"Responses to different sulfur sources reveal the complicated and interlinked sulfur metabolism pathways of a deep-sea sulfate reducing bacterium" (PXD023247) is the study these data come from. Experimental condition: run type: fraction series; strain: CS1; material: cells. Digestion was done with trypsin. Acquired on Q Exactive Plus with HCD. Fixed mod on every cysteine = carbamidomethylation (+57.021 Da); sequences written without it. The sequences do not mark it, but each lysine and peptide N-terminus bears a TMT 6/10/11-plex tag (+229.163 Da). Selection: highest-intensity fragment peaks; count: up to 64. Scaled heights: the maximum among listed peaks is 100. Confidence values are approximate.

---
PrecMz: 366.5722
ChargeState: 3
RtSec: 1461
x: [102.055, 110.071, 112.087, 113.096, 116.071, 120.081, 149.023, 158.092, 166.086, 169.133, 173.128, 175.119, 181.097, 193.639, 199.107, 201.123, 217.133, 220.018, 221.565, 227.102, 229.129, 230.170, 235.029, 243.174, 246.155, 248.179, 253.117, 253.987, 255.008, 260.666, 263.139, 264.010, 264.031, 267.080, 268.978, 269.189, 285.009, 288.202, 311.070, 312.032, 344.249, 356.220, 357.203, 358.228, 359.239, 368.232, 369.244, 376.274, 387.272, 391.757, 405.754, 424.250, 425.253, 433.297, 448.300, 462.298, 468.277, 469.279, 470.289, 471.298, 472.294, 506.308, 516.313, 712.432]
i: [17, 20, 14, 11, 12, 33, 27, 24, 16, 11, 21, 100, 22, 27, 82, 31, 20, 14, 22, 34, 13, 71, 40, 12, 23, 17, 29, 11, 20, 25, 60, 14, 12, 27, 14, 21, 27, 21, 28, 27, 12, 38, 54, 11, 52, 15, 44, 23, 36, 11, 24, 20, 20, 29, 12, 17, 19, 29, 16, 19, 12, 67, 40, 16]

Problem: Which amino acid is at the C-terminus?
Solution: Arginine [R].

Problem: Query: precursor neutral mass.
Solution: 1096.695 Da = 3 × (m/z − 1.00728).

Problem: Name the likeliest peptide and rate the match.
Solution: RPVEVLR - 0.99

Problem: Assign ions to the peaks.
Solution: 102.055: immonium E | 112.087: immonium R-NH3 | 158.092: y1-NH3 | 175.119: y1 | 193.639: b1^2 | 230.170: tag ion | 288.202: y2 | 356.220: b4^2 | 387.272: y3 | 405.754: b5^2 | 462.298: b6^2 | 516.313: y4 | 712.432: y6

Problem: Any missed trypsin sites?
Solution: It has none.

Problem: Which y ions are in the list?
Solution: y1, y2, y3, y4 and y6.